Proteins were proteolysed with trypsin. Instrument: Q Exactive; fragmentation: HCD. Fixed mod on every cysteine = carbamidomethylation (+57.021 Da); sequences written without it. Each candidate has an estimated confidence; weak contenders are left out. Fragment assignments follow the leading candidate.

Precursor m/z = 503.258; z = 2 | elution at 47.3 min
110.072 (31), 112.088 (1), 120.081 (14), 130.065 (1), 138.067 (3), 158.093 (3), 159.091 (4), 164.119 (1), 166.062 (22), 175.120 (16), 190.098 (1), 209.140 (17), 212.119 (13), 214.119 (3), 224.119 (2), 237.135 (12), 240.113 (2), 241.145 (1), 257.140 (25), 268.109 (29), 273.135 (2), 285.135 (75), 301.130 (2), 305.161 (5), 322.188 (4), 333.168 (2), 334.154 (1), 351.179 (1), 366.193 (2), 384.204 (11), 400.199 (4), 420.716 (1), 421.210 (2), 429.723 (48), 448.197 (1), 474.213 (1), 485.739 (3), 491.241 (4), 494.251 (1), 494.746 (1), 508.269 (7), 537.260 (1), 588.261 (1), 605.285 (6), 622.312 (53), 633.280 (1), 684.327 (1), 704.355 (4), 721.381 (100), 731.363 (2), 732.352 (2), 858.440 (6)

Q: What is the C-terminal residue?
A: R (arginine).

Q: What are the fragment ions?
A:
* 110.072 = imm H
* 112.088 = imm R-NH3
* 120.081 = imm F
* 158.093 = y(1)-NH3
* 159.091 = imm W
* 175.120 = y(1)
* 209.140 = internal HV-CO
* 214.119 = internal VN
* 237.135 = internal HV
* 257.140 = a(2)
* 273.135 = internal NW-CO
* 285.135 = b(2)
* 301.130 = internal NW
* 305.161 = y(2)-NH3
* 322.188 = y(2)
* 334.154 = b(5)-NH3^2
* 351.179 = internal HVN
* 366.193 = b(3)-H2O
* 384.204 = b(3)
* 400.199 = internal VNW
* 421.210 = y(6)-NH3^2
* 429.723 = y(6)^2
* 448.197 = internal NWF
* 491.241 = y(3)-NH3
* 494.251 = p-H2O^2
* 494.746 = p-NH3^2
* 508.269 = y(3)
* 537.260 = internal HVNW
* 605.285 = y(4)-NH3
* 622.312 = y(4)
* 684.327 = b(5)
* 704.355 = y(5)-NH3
* 721.381 = y(5)
* 858.440 = y(6)

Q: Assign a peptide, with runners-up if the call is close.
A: FHVNWFR
Probability correct: 99%

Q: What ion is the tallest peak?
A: At m/z 721.381: y(5), corresponding to the last 5 residues (VNWFR), charge 1+.